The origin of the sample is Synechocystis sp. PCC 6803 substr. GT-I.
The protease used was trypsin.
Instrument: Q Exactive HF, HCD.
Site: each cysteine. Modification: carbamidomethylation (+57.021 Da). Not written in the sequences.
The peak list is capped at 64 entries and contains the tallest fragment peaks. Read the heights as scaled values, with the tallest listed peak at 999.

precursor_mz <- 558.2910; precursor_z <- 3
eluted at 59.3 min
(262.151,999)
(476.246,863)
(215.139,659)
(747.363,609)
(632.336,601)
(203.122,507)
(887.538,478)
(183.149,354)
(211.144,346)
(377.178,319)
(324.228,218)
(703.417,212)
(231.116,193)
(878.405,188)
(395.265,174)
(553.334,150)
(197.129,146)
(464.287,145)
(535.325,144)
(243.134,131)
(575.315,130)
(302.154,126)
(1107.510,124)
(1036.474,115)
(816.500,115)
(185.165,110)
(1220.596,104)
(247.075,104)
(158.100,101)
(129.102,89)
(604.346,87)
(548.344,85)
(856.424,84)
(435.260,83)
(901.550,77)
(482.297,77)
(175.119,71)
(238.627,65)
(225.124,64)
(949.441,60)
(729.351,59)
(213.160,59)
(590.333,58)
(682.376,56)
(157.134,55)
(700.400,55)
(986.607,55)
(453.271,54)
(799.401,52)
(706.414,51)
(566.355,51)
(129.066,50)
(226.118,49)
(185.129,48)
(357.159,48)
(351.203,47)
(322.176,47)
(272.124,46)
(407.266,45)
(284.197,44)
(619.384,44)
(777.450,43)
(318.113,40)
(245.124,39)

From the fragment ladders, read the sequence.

Converting the precursor at m/z 558.2910 (3+) to neutral mass gives 1671.851 Da.

y series read C-terminus first; origin at water plus a proton (19.018):
y1 175.119: +156.101 = R
y2 262.151: +87.032 = S
y3 377.178: +115.027 = D
y4 476.246: +99.068 = V
y5 575.315: +99.069 = V
y6 632.336: +57.021 = G
y7 747.363: +115.027 = D
y8 878.405: +131.042 = M
y9 949.441: +71.036 = A
y10 1036.474: +87.033 = S
y11 1107.510: +71.036 = A
y12 1220.596: +113.086 = L/I
Beyond the last y ion, up to the whole peptide (MH+): 452.26 = residues left unassigned

From the N-terminus, the b series, with one proton (1.007) as its origin:
b2 243.134: +242.127 = a gap consistent with E + L/I, or K + N
b4 453.271: +210.137 = a gap consistent with L/I + P
b5 566.355: +113.084 = L/I

Sequence with mass gaps: [242.127][210.137]LASAMDGVVDSR. Each L may be isoleucine.

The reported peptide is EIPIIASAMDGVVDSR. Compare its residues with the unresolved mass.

The gap of 242.127 is EI, calculated 242.127.
The gap of 210.137 is PI, calculated 210.137.
Total: 1671.850 Da calculated, 1671.851 Da from the precursor.

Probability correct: 99%
Fragment matches: internal IA-CO 157.134; y1 175.119; internal IP-CO 183.149; internal IA 185.129; internal IP 211.144; a2 215.139; b2-H2O 225.124; y4^2 238.627; b2 243.134; y2-NH3 245.124; internal MD 247.075; y2 262.151; internal DGV 272.124; internal AMD 318.113; b3-H2O 322.176; internal IPI 324.228; y3 377.178; internal PIIA 395.265; b4-H2O 435.260; b4 453.271; y4 476.246; internal PIIAS 482.297; b5-H2O 548.344; internal PIIASA 553.334; b5 566.355; y5 575.315; b6-H2O 619.384; y6 632.336; b7-H2O 706.414; y7-H2O 729.351; y7 747.363; b8-H2O 777.450; y8 878.405; y9 949.441; y10 1036.474; y11 1107.510; y12 1220.596